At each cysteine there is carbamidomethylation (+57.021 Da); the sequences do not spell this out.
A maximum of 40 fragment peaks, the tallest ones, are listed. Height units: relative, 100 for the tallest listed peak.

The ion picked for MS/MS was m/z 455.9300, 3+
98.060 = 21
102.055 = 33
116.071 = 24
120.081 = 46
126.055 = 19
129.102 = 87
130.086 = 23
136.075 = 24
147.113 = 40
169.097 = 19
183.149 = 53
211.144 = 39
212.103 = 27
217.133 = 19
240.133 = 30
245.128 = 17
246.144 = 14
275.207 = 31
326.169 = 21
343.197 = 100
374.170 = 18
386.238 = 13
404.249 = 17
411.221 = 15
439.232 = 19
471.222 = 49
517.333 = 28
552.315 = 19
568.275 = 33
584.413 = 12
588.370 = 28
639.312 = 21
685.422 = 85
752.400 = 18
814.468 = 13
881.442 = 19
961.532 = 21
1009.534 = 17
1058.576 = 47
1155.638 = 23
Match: LPPPFEPAIEKK (confident)
Calculated monoisotopic mass: 1364.7704 Da
Precursor error: -1.6 ppm
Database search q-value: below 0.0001
Taxon: Schistosoma mansoni
Fragment annotation:
y1	147.113
y2	275.207
y3	404.249
y4	517.333
y5	588.370
y6	685.422
y7	814.468
y8	961.532
y9	1058.576
y10	1155.638
b2	211.144
b5	552.315
y1-H2O	129.102
y1-NH3	130.086
y3-H2O	386.238
a2	183.149
internal-PA	169.097
internal-PF-CO	217.133
internal-PF	245.128
internal-PFE	374.170
internal-EPAI	411.221
internal-PPPF	439.232
internal-PPFE	471.222
internal-PPPFE	568.275
internal-PPFEPA	639.312
immonium E	102.055
immonium F	120.081

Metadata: This one is from Schistosoma mansoni. The sample: material: esophageal fragment of adult worm; time: adult, 45 days after mouse infection. Cleaved with trypsin. MS used: Q Exactive HF.